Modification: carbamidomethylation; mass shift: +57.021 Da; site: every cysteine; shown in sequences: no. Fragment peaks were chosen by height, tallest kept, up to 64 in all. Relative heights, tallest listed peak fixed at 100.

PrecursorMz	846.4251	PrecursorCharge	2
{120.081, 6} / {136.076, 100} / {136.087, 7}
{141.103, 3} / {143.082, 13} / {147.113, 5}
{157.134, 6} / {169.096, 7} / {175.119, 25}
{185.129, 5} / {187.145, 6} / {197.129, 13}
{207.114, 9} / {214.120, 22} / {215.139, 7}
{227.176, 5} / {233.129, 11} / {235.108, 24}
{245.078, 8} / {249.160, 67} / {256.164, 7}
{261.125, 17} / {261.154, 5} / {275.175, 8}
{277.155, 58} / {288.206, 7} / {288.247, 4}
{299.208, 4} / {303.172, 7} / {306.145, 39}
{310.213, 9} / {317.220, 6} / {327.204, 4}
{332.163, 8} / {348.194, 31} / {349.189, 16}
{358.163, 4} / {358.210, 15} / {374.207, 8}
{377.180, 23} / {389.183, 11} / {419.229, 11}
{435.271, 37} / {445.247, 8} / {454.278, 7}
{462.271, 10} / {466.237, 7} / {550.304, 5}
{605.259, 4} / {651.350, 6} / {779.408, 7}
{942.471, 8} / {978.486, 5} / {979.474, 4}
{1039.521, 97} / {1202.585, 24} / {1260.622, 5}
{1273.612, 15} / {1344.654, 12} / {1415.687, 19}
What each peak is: y1 175.119; y2 288.206; y3 435.271; y4 550.304; y5 651.350; y6 779.408; y7 942.471; y8 1039.521; y9 1202.585; y10 1273.612; y11 1344.654; y12 1415.687; b2 277.155; b3 348.194; b4 419.229; a2 249.160; internal AA 143.082; internal YA-CO 207.114; internal AAA 214.120; internal YP-CO 233.129; internal YA 235.108; internal YP 261.125; internal YAA 306.145; internal AYP 332.163; internal YAAA 377.180; internal PYQ 389.183; internal PYQTD 605.259; imm. F 120.081; imm. Y 136.076
Likeliest peptide: IYAAAYPYQTDFIR (prob. 99%)
Modifications: none | Formula: C81H114N18O22 | Calculated monoisotopic mass: 1690.8355 Da | Precursor error: +0.1 ppm | Explained intensity: 77% | Backbone bonds with an ion: 12 of 13 | Species: Proteus mirabilis | Observed mass: 1690.836 Da

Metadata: The study's record names Candida albicans and Proteus mirabilis HI4320. The sample: strain: HI4320; medium: KBM cell culture medium; treatment: none (unconditioned medium); time: 5 h. Proteolytic enzyme: trypsin. The mass spectrometer was Q Exactive HF.